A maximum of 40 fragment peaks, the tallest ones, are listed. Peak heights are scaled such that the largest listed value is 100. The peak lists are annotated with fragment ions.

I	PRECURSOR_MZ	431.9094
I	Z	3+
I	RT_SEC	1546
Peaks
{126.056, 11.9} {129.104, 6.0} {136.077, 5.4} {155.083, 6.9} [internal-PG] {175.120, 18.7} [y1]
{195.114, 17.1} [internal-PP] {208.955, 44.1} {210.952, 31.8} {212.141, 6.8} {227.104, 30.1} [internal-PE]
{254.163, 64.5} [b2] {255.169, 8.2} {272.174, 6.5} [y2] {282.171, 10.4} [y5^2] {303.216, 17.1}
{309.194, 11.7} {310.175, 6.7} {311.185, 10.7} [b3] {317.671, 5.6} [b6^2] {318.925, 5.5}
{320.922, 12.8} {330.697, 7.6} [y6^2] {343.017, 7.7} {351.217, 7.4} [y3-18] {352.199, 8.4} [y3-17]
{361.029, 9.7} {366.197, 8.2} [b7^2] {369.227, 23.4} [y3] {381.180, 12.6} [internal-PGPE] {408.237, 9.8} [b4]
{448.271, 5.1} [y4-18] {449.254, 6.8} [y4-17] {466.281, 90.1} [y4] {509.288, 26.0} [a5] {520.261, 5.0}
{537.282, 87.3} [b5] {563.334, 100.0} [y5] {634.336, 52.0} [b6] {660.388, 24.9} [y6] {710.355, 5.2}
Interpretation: RPGPEPPPPPPR (confidence 0.99)
Backbone bonds with an ion: 10 of 11 | Organism: Homo sapiens | Residues the ladder does not order: R1-P2

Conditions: Sample origin: Homo sapiens. The fragmentation method was HCD.